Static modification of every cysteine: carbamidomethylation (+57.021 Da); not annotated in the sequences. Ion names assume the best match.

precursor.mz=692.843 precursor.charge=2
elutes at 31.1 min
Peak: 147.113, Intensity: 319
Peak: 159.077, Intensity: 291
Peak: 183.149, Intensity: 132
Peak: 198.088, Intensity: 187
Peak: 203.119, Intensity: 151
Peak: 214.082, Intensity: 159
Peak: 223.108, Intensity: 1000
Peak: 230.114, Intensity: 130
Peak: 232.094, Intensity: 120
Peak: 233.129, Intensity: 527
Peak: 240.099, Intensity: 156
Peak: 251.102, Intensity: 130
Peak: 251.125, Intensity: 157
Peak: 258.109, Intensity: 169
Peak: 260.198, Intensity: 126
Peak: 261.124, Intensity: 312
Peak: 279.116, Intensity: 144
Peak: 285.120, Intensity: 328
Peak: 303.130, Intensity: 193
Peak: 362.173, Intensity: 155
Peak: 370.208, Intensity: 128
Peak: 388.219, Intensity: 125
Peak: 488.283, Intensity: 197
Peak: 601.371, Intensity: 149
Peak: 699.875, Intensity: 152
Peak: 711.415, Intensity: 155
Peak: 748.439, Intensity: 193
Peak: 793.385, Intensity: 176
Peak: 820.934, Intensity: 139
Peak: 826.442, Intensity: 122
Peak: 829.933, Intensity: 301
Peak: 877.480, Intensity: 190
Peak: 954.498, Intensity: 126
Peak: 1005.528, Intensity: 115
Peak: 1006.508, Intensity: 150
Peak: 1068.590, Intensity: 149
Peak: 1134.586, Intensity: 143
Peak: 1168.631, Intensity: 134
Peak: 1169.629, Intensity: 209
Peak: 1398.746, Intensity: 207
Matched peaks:
| m/z | ion |
|---|---|
| 147.11 | y1 +K |
| 260.20 | y2 +L |
| 488.28 | y4 +NN |
| 601.37 | y5 +L |
| 748.44 | y6 +F |
| 877.48 | y7 +E |
| 1005.53 | y8 +Q |
| 1134.59 | y9 +E |
| 251.10 | b2 +SY |
| 223.11 | a2 |
Proposed peptides:
* SYEQEFLNNLK | almost certain, 99%
Modified residues: none
Theoretical neutral mass: 1383.6670 Da
Cleavages seen: 8 of 10
Precursor neutral mass: 1383.671 Da
Residues whose order the peaks leave open: S1-Y2

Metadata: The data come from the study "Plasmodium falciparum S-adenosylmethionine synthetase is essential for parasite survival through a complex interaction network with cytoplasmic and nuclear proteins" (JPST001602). Recorded for this sample: organism: Plasmodium falciparum; strain: NF54; extract: streptavidin pull-down of biotinylated proteins; method: nanoLC-MS/MS Orbitrap Exploris 480 DDA positive mode. Digestion: trypsin. Fragmentation method: HCD.